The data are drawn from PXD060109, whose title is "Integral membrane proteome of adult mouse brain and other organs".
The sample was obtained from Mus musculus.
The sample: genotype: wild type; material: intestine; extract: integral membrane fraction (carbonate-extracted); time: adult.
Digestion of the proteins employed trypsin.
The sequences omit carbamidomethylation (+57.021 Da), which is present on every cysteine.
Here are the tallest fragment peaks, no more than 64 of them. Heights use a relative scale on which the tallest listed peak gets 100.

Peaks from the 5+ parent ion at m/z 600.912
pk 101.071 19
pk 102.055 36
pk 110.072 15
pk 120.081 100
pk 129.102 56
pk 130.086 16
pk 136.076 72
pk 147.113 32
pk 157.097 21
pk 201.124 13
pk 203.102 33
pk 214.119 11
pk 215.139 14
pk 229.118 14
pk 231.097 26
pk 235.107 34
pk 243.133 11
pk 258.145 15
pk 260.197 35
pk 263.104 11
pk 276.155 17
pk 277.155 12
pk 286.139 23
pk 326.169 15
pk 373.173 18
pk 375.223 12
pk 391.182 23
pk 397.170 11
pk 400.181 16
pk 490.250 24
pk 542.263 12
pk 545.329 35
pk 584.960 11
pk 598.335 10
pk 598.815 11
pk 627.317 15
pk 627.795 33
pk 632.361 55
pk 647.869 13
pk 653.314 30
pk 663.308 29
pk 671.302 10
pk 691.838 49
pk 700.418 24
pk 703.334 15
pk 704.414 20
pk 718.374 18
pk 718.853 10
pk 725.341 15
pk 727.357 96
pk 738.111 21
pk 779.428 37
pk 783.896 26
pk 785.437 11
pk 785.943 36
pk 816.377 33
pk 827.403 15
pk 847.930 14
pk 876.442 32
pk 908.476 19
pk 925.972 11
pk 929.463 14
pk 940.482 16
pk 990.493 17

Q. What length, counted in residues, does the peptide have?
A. A total of 27 residues.

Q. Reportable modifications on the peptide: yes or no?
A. No, none to report.

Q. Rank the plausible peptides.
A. {"KSISHYHETLGEALQGVELEFSGLDIK": 0.99}

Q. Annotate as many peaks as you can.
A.
- y1, 147.113
- y2, 260.197
- y3, 375.223
- y5, 545.329
- y6, 632.361
- y7, 779.428
- y8, 908.476
- b5++, 277.155
- b9++, 542.263
- b11++, 627.317
- b12++, 691.838
- b13++, 727.357
- b14++, 783.896
- b15++, 847.930
- b16++, 876.442
- b17++, 925.972
- b18++, 990.493
- y1-H2O, 129.102
- y1-NH3, 130.086
- internal-GV, 157.097
- internal-SI, 201.124
- internal-ET-CO, 203.102
- internal-TL, 215.139
- internal-VE, 229.118
- internal-ET, 231.097
- internal-FS, 235.107
- internal-EL, 243.133
- internal-SGL, 258.145
- internal-GVE, 286.139
- internal-SGLD, 373.173
- imm Q, 101.071
- imm E, 102.055
- imm H, 110.072
- imm F, 120.081
- imm Y, 136.076

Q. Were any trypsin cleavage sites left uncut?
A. Uncut after K1; total 1.

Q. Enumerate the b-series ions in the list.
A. b5, b9, b11, b12, b13, b14, b15, b16, b17 and b18.

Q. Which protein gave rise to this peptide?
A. Transmembrane 9 superfamily member 3 (Tm9sf3, Q9ET30), residues 69 to 95.